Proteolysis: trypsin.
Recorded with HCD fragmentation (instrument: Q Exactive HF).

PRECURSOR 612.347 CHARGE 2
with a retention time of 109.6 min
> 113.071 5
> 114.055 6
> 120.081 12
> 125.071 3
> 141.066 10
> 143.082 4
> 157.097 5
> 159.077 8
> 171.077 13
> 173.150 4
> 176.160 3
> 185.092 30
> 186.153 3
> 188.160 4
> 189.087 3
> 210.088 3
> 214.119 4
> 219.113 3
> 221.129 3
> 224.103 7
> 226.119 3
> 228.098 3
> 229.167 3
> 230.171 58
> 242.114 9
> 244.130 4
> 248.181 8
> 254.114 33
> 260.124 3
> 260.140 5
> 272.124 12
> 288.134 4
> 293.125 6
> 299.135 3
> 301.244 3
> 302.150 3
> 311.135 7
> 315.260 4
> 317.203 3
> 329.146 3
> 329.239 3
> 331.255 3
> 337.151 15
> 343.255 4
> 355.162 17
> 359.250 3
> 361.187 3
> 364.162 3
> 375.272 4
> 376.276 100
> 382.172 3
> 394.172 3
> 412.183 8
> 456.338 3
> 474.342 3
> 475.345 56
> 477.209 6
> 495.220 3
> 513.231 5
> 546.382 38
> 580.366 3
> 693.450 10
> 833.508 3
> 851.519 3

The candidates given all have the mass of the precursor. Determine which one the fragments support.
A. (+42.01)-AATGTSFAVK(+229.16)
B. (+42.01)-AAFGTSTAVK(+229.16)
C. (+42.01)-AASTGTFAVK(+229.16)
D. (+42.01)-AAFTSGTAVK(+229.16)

Option C: (+42.01)-AASTGTFAVK(+229.16).

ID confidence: very strong
Peaks accounted for: b(1) 114.055, immonium F 120.081, AS-H2O internal 141.066, a(2) 157.097, AS internal 159.077, ST-H2O internal 171.077, b(2) 185.092, ST internal 189.087, FA internal 219.113, whole tag 230.171, AST-H2O internal 242.114, a(3) 244.130, b(3)-H2O 254.114, AST internal 260.124, b(3) 272.124, b(4)-H2O 355.162, y(1)-NH3 359.250, y(1) 376.276, b(5)-H2O 412.183, y(2) 475.345, b(6)-H2O 513.231, y(3) 546.382, y(4) 693.450, y(6)-H2O 833.508, y(6) 851.519